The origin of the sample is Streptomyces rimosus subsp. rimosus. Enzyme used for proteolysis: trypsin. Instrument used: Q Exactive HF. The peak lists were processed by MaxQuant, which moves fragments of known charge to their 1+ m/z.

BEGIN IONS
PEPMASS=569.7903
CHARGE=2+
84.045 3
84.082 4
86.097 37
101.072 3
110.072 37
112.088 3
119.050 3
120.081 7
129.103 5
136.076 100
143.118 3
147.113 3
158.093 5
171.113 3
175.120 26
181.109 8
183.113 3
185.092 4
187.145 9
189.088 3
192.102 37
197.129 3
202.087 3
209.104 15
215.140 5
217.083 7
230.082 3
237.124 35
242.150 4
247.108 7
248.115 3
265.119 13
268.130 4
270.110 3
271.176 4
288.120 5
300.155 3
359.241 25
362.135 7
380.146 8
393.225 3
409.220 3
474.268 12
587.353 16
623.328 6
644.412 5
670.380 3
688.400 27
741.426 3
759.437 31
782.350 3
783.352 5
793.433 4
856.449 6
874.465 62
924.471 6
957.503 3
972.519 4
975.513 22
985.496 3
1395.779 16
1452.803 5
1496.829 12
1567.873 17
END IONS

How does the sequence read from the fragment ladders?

At charge 2+, a precursor m/z of 569.7903 gives a neutral mass of 1137.566 Da.

The y series goes from the C-terminus, and its starting value is water plus a proton (19.018):
y1 175.120: +156.102 = R
y3 359.241: +184.121 = a gap that could be A + L/I
y4 474.268: +115.027 = D
y5 587.353: +113.085 = L/I
y6 688.400: +101.047 = T
y7 759.437: +71.037 = A
y8 874.465: +115.028 = D
y9 975.513: +101.048 = T
From the last y ion to the intact peptide (MH+): 163.06 = Y

Take a proton (1.007) as the start and read the b series from the N-terminus:
b2 265.119: +264.112 = a gap that could be T + Y
b3 380.146: +115.027 = D

Reading, N- to C-terminus: YTDATLD[184.121 Da]R (unresolved stretches are given as masses). Any L could be I.

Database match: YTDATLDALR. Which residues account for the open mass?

- AL: calculated 184.121, observed 184.121
Whole peptide: calculated 1137.567 Da, measured 1137.566.

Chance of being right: 99%
Interpreted peaks: Y immonium 136.076, y8 874.465, L/I immonium 86.097, a2 237.124, y7 759.437, y6 688.400, y1 175.120, y3 359.241, y9 975.513, y5 587.353, b2 265.119, y4 474.268, int. TL-CO 187.145, b3 380.146, b3-H2O 362.135, b2-H2O 247.108, int. TD 217.083, y8-H2O 856.449, int. TL 215.140, int. TDA 288.120, y1-NH3 158.093, y2-NH3 271.176, y9-H2O 957.503, int. TL-H2O 197.129, R-NH3 immonium 112.088, int. LDA 300.155, int. TD-CO 189.088, int. TDA-H2O 270.110, y7-H2O 741.426